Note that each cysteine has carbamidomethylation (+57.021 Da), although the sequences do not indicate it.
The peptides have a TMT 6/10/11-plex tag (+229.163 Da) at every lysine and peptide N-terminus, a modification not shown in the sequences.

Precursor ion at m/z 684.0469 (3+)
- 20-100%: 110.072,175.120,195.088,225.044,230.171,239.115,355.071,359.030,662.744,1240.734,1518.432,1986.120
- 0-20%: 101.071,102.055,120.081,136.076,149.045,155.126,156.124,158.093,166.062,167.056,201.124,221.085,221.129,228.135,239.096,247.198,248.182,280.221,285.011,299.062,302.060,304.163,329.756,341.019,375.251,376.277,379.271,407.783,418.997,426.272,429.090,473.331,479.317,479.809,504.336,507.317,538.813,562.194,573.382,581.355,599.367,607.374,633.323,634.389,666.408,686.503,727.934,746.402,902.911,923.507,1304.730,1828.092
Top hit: KVAGM(ox)DVELTVEER
Reliability: highly likely
Theoretical neutral mass: 2049.1182 Da
Error: +0.3 ppm
Intensity explained: 23%
Bond coverage: 8 of 13
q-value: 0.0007
Protein's organism: Homo sapiens
Neutral mass: 2049.119 Da
Annotated peaks:
102.055 → E immonium
158.093 → y1-NH3
175.120 → y1
230.171 → intact tag
304.163 → y2
379.271 → b3^2
407.783 → b4^2
538.813 → b6^2
633.323 → y5
686.503 → b2
746.402 → y6
1240.734 → b8-CH4SO
1304.730 → b8

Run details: The specimen is from Homo sapiens. Sample conditions: strain: iPSC line with NKX2-1 GFP and SFTPC tdTomato reporters; material: iPSC-derived alveolar epithelial type 2 cells; genotype: doxycycline-inducible KRAS G12D in AAVS1; extract: whole proteome; tmt mix: doxycycline vs vehicle. Peptides were produced with trypsin as the protease. The instrument used was Q Exactive HF-X. Fragment m/z values are singly charged equivalents where a charge could be assigned, and as recorded otherwise.